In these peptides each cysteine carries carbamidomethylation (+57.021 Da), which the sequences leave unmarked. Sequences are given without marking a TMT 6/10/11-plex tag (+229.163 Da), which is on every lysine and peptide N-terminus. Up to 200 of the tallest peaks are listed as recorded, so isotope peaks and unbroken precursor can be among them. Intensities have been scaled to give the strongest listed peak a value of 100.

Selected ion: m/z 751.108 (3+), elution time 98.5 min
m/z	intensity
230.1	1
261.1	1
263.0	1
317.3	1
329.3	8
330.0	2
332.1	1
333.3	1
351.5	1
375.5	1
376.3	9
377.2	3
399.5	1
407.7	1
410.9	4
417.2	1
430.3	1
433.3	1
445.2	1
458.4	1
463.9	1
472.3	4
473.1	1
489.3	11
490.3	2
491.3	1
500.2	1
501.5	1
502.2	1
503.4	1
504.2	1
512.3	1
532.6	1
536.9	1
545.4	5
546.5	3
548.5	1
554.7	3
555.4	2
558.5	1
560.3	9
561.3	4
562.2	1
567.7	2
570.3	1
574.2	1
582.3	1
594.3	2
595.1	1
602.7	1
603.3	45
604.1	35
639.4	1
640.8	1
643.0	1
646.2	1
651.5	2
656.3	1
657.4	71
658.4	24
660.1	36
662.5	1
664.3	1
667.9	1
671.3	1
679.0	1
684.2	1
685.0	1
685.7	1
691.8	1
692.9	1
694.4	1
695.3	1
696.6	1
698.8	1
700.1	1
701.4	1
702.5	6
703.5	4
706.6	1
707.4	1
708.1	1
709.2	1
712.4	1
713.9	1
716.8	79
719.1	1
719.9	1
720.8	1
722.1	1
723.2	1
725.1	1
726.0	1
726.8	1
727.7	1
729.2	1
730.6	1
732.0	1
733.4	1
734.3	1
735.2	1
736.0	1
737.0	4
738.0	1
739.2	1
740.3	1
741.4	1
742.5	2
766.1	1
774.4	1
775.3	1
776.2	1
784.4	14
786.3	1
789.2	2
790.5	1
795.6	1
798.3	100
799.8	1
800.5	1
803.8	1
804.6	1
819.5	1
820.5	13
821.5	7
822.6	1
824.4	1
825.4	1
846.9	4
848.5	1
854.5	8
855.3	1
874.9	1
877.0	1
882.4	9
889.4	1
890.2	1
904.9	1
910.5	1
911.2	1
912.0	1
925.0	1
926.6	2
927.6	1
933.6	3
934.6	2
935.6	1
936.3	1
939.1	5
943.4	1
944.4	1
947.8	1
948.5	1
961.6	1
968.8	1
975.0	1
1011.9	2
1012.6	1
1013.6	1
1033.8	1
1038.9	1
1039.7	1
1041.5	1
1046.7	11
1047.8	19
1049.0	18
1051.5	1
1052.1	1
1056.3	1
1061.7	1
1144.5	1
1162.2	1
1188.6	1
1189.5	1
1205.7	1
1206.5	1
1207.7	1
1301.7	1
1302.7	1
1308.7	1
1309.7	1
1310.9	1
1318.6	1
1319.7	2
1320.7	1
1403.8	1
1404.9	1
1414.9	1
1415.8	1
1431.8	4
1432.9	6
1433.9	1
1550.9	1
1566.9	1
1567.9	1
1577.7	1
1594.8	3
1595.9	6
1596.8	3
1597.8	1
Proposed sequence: SIDRLEFDLLYPAIK (firm, 99%)
Calculated monoisotopic mass: 2250.3030 Da | Explained intensity: 65% | Bonds covered: 8 of 14 | Peptide ends: one end was not made by the enzyme | Stretches of unproven order: S1-D3, R4-D8
Ion assignments: 798.3 b11^2, 716.8 b10^2, 657.4 y4, 603.3 b8^2, 660.1 b9^2, 658.4 y4 M+1, 820.5 y5, 489.3 y2, 1046.7 y7, 560.3 y3, 882.4 b13^2, 376.3 y1, 329.3 y4^2, 854.5 y12^2, 821.5 y5 M+1, 545.4 b3, 1431.8 b10, 410.9 y5^2, 561.3 y3 M+1, 1594.8 b11, 933.6 y6, 377.2 y1 M+1, 490.3 y2 M+1, 934.6 y6 M+1

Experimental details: Sample origin: Homo sapiens. Experimental condition: material: bronchoalveolar lavage fluid supernatant; mixed groups: active TB pretreatment and end of treatment in one TMT set; extract: albumin and IgG depleted, C18 StageTip fractionated peptides; fraction: fraction 8. The digesting enzyme was trypsin. Mass spectrometer: Orbitrap Fusion Lumos. Fragmentation method: CID. Low-resolution MS/MS; allow 0.5 m/z on fragment masses.